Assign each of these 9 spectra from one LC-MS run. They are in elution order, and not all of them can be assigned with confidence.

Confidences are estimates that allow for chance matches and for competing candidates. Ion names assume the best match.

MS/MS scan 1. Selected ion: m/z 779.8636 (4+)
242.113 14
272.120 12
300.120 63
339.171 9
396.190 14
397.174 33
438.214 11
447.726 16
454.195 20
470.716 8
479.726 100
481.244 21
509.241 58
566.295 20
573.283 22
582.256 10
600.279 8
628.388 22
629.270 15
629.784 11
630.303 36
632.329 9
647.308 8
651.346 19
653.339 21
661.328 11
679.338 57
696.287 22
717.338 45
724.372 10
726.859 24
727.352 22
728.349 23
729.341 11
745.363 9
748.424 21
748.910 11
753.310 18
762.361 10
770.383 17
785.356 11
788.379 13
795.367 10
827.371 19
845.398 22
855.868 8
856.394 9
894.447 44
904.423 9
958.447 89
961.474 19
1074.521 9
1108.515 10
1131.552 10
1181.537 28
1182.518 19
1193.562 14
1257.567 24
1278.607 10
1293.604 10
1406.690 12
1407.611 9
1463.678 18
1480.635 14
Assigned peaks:
- 573.283: y5
- 630.303: y6 +G
- 717.338: y7 +S
- 788.379: y8 +A
- 845.398: y9 +G
- 958.447: y10 +P(+15.99)
- 479.726: y10++
- 1257.567: y13 +P(+15.99)GE
- 629.270: y13++
- 827.371: y17++
- 855.868: y18++ +G
- 679.338: b8
- 1074.521: b12
- 1131.552: b13 +G
- 1278.607: b14 +F
- 1406.690: b15 +Q
- 1463.678: b16 +G
- 653.339: y7-CH4SO
- 724.372: y8-CH4SO
- 894.447: y10-CH4SO
- 447.726: y10-CH4SO++
- 470.716: y10-H2O++
- 1193.562: y13-CH4SO
- 795.367: y17-CH4SO++
- 661.328: b8-H2O
- 651.346: a8
- 242.113: int. P(+15.99)GA
- 300.120: int. P(+15.99)GE
- 339.171: int. PP(+15.99)GA
- 396.190: int. P(+15.99)GPQ
- 397.174: int. PP(+15.99)GE
- 509.241: int. P(+15.99)GPP(+15.99)GA
- 600.279: int. P(+15.99)GPQGF
Likeliest peptide: GLP(+15.99)GPP(+15.99)GAP(+15.99)GPQGFQGPP(+15.99)GEP(+15.99)GEP(+15.99)GASGPM(+15.99)GPR (confidence 35%)

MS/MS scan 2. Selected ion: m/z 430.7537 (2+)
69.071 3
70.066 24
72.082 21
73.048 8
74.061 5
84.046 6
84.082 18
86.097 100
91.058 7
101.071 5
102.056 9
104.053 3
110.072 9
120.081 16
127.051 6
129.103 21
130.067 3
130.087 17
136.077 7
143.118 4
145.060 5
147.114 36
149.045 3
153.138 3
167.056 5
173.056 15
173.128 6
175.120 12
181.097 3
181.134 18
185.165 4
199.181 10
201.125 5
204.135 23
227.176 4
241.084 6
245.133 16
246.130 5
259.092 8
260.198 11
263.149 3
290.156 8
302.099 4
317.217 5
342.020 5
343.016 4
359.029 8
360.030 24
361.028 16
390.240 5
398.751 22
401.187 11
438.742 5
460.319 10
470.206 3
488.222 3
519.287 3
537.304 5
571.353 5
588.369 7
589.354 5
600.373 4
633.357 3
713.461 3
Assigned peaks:
- 147.114: y1 +K
- 260.198: y2 +L
- 460.319: y4 +SL
- 588.369: y5 +Q
- 401.187: b3 +(+27.99)-MLQ
- 488.222: b4 +S
- 129.103: y1-H2O
- 130.087: y1-NH3
- 571.353: y5-NH3
- 470.206: b4-H2O
- 245.133: a2
- 84.046: Q-NH3 immonium
- 84.082: K-NH3 immonium
- 86.097: L/I immonium
- 101.071: Q immonium
- 104.053: M immonium
Likeliest peptide: (+27.99)-MLQSLLK (confidence 90%)
PTMs: formylation on the N-terminus
Theoretical neutral mass: 859.4837 Da
Share of listed intensity explained: 41%

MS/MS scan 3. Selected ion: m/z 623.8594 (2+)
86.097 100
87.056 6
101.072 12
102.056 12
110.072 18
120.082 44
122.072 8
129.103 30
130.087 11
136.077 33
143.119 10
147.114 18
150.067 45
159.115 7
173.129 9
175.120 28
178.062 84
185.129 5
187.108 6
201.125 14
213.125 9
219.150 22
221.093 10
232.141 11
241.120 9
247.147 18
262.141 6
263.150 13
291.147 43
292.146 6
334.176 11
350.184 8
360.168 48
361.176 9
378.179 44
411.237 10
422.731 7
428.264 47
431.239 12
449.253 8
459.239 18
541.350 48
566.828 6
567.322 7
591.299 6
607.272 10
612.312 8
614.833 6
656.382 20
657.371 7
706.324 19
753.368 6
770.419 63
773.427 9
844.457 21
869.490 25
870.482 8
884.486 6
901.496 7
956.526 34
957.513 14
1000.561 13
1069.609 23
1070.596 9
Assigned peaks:
- 147.114: y1 +K
- 262.141: y2 +D
- 773.427: y6
- 901.496: y7 +Q
- 1000.561: y8 +V
- 247.147: b2 +VF
- 129.103: y1-H2O
- 130.087: y1-NH3
- 884.486: y7-NH3
- 219.150: a2
- 86.097: L/I immonium
- 101.072: Q immonium
- 102.056: E immonium
- 120.082: F immonium
Likeliest peptide: VFVQK(+27.99)EILDK (confidence 55%)

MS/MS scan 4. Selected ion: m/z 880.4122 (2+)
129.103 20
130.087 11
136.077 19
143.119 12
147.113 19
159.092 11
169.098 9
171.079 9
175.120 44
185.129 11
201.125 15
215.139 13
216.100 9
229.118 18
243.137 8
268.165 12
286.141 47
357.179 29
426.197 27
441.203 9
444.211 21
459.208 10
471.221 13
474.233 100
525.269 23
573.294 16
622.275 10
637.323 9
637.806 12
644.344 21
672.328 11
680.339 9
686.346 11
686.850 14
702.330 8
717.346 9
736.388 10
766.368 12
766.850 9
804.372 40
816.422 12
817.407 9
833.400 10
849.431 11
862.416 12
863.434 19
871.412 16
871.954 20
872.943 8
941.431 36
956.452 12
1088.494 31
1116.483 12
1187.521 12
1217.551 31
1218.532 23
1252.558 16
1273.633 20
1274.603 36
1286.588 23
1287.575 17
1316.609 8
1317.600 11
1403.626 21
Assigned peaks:
- 175.120: y1 +R
- 474.233: y4 +PSD
- 573.294: y5 +V
- 644.344: y6 +A
- 804.372: y7 +C(+57.02)
- 941.431: y8 +H
- 471.221: y8++
- 1088.494: y9 +F
- 1217.551: y10 +E
- 1316.609: y11 +V
- 1403.626: y12 +S
- 702.330: y12++
- 229.118: b2 +(+27.99)-SI
- 286.141: b3 +G
- 357.179: b4 +A
- 444.211: b5 +S
- 672.328: b7 +VE
- 956.452: b9 +FH
- 1116.483: b10 +C(+57.02)
- 1187.521: b11 +A
- 1286.588: b12 +V
- 426.197: b5-H2O
- 525.269: b6-H2O
- 201.125: a2
- 871.412: p-H2O++
- 216.100: int. GAS
- 268.165: int. AVP
Likeliest peptide: (+27.99)-SIGASVEFHC(+57.02)AVPSDR (confidence 80%)

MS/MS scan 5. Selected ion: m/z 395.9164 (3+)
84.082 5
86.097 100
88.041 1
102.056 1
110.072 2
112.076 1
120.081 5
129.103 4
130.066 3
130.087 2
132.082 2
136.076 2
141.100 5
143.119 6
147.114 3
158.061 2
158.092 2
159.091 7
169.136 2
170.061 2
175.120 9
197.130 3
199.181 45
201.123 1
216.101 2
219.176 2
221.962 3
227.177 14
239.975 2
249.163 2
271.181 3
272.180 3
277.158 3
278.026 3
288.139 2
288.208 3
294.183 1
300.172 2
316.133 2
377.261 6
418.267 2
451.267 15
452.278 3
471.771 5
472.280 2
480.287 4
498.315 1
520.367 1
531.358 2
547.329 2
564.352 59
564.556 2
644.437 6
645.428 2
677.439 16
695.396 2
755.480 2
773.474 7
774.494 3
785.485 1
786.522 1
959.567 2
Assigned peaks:
- 147.114: y1 +K
- 418.267: y3 +K(+14.02)E
- 531.358: y4 +I
- 644.437: y5 +L
- 773.474: y6 +E
- 959.567: y7 +W
- 480.287: y7++
- 227.177: b2 +II
- 129.103: y1-H2O
- 130.087: y1-NH3
- 130.066: y2-NH3++
- 201.123: y3-NH3++
- 755.480: y6-H2O
- 471.771: y7-NH3++
- 199.181: a2
- 300.172: int. IW
- 316.133: int. WE
- 84.082: K-NH3 immonium
- 86.097: L/I immonium
- 102.056: E immonium
- 159.091: W immonium
Likeliest peptide: IIWELIK(+14.02)EK (confidence 65%); IIWELIKE(+14.02)K (confidence 20%)
Source protein: Isocitrate dehydrogenase [NADP] cytoplasmic (IDH1, O75874)

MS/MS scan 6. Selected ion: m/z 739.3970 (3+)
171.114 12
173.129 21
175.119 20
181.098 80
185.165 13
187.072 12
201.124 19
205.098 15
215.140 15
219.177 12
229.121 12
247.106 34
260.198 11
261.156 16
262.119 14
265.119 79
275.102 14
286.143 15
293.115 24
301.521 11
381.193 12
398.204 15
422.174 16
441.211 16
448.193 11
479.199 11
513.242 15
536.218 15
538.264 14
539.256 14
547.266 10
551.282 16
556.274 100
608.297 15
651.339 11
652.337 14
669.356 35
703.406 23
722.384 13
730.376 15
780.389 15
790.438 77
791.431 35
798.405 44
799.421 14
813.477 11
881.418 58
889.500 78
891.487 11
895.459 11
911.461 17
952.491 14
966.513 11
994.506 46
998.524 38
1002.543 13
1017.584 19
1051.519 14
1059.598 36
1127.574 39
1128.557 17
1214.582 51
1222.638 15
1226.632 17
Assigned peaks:
- 260.198: y2 +IK
- 703.406: y6
- 790.438: y7 +S
- 889.500: y8 +V
- 1059.598: y10 +GI
- 652.337: b6
- 881.418: b9 +GGD
- 441.211: b9++
- 994.506: b10 +I
- 1214.582: b12 +YG
- 286.143: int. GDI
Likeliest peptide: VGSH(+57.02)ITGGDIYGIVSENSLIK (confidence 50%); VGSHITGGD(+57.02)IYGIVSENSLIK (confidence 20%)

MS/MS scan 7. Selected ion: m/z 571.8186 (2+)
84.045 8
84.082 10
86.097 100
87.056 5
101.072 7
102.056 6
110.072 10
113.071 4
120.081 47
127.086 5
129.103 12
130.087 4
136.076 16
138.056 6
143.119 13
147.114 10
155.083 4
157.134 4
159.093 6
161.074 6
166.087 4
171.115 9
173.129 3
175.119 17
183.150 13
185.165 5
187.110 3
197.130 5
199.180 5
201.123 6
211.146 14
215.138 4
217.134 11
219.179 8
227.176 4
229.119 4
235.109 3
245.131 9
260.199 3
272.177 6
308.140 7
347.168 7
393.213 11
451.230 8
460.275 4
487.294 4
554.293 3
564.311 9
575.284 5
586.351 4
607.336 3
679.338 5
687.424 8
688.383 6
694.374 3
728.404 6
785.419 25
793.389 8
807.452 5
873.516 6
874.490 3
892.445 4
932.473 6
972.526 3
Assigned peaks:
- 175.119: y1 +R
- 347.168: y2 +D(+57.02)
- 575.284: y4 +ID
- 785.419: y6 +PI
- 393.213: y6++
- 932.473: y7 +F
- 211.146: b2 +LP
- 183.150: a2
- 199.180: int. II-CO
- 201.123: int. ID-CO
- 217.134: int. PF-CO
- 227.176: int. II
- 229.119: int. ID
- 245.131: int. PF
- 86.097: L/I immonium
- 120.081: F immonium
Likeliest peptide: LPFPIIDD(+57.02)R (confidence 55%)

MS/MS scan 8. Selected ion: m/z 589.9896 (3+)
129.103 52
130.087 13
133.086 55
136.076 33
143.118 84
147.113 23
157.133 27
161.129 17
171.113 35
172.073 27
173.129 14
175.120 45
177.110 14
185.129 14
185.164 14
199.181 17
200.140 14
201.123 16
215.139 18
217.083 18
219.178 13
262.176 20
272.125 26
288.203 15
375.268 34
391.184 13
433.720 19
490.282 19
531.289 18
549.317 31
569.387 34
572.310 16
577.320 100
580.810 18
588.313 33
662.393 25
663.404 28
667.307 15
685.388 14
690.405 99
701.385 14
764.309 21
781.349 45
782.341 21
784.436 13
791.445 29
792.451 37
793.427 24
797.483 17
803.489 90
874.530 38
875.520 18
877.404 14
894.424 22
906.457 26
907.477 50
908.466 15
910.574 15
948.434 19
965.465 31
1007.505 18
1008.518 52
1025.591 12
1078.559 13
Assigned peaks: -
Likeliest peptide: no peptide assigned

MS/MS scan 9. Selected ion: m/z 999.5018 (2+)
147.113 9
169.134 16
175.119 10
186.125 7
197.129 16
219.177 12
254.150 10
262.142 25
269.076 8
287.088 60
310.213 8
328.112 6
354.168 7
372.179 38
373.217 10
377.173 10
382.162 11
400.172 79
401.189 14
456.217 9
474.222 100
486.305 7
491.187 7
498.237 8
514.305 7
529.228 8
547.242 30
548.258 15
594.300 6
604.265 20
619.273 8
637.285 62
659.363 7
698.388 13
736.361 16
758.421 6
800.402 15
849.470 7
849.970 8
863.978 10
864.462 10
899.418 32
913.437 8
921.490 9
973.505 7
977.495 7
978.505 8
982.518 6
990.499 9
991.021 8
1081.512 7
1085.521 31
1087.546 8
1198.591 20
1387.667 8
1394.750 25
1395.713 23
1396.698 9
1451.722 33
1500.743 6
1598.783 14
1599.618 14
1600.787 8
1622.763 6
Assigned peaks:
- 147.113: y1 +K
- 262.142: y2 +D
- 377.173: y3 +D
- 474.222: y4 +P
- 637.285: y5 +Y
- 736.361: y6 +V
- 899.418: y7 +Y
- 1085.521: y9 +SV
- 1198.591: y10 +L
- 287.088: b2 +(+27.99)-EE
- 400.172: b3 +I
- 547.242: b4 +F
- 604.265: b5 +G
- 456.217: y4-H2O
- 619.273: y5-H2O
- 269.076: b2-H2O
- 382.162: b3-H2O
- 529.228: b4-H2O
- 372.179: a3
- 990.499: p-H2O++
- 169.134: int. PV-CO
- 197.129: int. PV
- 254.150: int. GPV
- 310.213: int. PVL
- 328.112: int. PDD
Likeliest peptide: (+27.99)-EEIFGPVLSVYVYPDDK (confidence 90%)
PTMs: formylation on the N-terminus
Theoretical neutral mass: 1996.9670 Da
Share of listed intensity explained: 61%
Source protein: Delta-1-pyrroline-5-carboxylate dehydrogenase, mitochondrial (ALDH4A1, P30038)

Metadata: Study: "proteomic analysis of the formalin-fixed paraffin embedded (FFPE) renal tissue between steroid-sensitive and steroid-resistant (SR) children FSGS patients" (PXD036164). The analysed material came from Homo sapiens. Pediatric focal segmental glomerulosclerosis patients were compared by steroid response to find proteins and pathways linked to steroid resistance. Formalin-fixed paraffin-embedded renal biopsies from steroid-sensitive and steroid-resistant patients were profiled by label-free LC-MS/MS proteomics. FFPE sections deparaffinized (xylene, ethanol series), lysed/reduced/alkylated at 99°C, trypsin digested, C18 desalted; EASY-nLC 1200 C18 75 min gradient on Q Exactive HF-X, DDA, HCD. Recorded for this sample: material: kidney biopsy, formalin-fixed paraffin-embedded; clinical group: focal segmental glomerulosclerosis (children). Digestion protease: trypsin. Acquired with HCD fragmentation.